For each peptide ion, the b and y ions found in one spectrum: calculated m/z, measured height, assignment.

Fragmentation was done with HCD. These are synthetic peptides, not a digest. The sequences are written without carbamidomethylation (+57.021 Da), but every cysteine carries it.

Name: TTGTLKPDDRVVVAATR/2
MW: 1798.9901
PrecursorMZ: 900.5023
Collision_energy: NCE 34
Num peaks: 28
175.12 84 y1
203.10 27 b2
260.12 14 b3
276.17 11 y2
347.20 10 y3
361.17 60 b4
418.24 16 y4
436.28 49 y8^2
474.26 23 b5
493.79 100 y9^2
517.31 13 y5
599.83 63 y11^2
602.35 11 b6
616.38 13 y6
642.35 11 b12^2
663.88 41 y12^2
691.89 7 b13^2
715.45 35 y7
720.42 19 y13^2
727.40 14 b14^2
762.92 21 b15^2
814.43 43 b8
849.98 11 y16^2
871.55 66 y8
929.46 33 b9
986.57 39 y9
1085.56 13 b10
1198.65 29 y11

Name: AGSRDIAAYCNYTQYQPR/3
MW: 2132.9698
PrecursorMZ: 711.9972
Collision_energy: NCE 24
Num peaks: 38
175.12 6 y1
272.17 79 y2
336.18 2 b7^2
346.18 3 y5^2
371.70 7 b8^2
372.20 3 b4
396.70 9 y6^2
400.23 32 y3
453.23 11 b9^2
478.24 5 y7^2
487.23 3 b5
533.24 10 b10^2
535.26 1 y8^2
563.29 56 y4
590.26 18 b11^2
600.31 13 b6
615.27 13 y9^2
671.35 27 b7
671.80 42 b12^2
691.35 56 y5
696.80 8 y10^2
722.32 10 b13^2
732.32 2 y11^2
742.38 77 b8
786.35 7 b14^2
792.40 100 y6
867.88 10 b15^2
905.45 56 b9
931.91 4 b16^2
955.46 26 y7
1065.48 15 b10
1069.51 31 y8
1179.52 19 b11
1229.54 13 y9
1342.58 8 b12
1392.60 1 y10
1443.63 3 b13
1571.69 1 b14

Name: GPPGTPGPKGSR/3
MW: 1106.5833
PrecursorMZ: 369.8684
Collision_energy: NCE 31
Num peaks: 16
155.08 47 b2
175.12 10 y1
262.15 5 y2
272.66 6 y5^2
301.17 7 y6^2
319.17 12 y3
349.70 88 y7^2
400.22 13 y8^2
428.74 23 y9^2
447.27 7 y4
477.26 34 y10^2
544.32 13 y5
601.34 17 y6
698.39 100 y7
799.44 5 y8
856.46 12 y9

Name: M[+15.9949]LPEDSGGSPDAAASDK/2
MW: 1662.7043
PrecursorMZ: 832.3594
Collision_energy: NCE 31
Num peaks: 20
147.11 2 y1
261.13 16 b2
262.14 4 y2
349.17 12 y3
358.18 3 b3
420.21 10 y4
491.25 5 y5
562.28 11 y6
602.25 2 b5
677.31 2 y7
702.30 100 y15^2
758.84 2 y16^2
774.36 28 y8
861.39 6 y9
918.42 11 y10
975.44 18 y11
1062.47 19 y12
1177.50 28 y13
1306.54 9 y14
1403.59 43 y15